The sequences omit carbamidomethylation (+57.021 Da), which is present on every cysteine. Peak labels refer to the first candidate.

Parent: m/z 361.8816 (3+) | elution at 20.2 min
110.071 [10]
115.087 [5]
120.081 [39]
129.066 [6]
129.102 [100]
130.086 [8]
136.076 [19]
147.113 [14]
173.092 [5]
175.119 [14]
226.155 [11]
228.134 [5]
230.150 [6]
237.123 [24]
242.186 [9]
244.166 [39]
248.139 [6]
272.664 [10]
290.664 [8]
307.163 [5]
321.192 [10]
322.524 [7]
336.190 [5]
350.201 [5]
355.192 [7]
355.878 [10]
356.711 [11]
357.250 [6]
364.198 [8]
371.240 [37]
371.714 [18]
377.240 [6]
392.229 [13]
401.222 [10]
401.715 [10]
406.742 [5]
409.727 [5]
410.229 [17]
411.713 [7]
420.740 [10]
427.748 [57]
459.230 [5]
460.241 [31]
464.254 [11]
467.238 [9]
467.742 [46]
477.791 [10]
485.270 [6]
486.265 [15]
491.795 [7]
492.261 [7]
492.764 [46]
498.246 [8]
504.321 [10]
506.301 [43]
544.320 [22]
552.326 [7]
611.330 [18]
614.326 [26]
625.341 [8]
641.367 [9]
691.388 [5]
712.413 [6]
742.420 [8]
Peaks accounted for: 147.113 y1 | 244.166 y2 | 357.250 y3 | 504.321 y4 | 321.192 y5^2 | 712.413 y6 | 356.711 y6^2 | 392.229 y7^2 | 427.748 y8^2 | 491.795 y9^2 | 230.150 b2 | 290.664 b6^2 | 364.198 b7^2 | 420.740 b8^2 | 129.102 y1-H2O | 130.086 y1-NH3 | 226.155 y2-H2O | 355.878 precursor-H2O^3 | 110.071 imm. H | 120.081 imm. F
Peptide: TKAAAHFLPK, 0.99
Formula: C51H82N14O12; Observed mass: 1082.623 Da; Order taken from the database: none

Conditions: The sample: run type: standard. Peptides were fragmented with HCD. These are synthetic peptides, not a digest.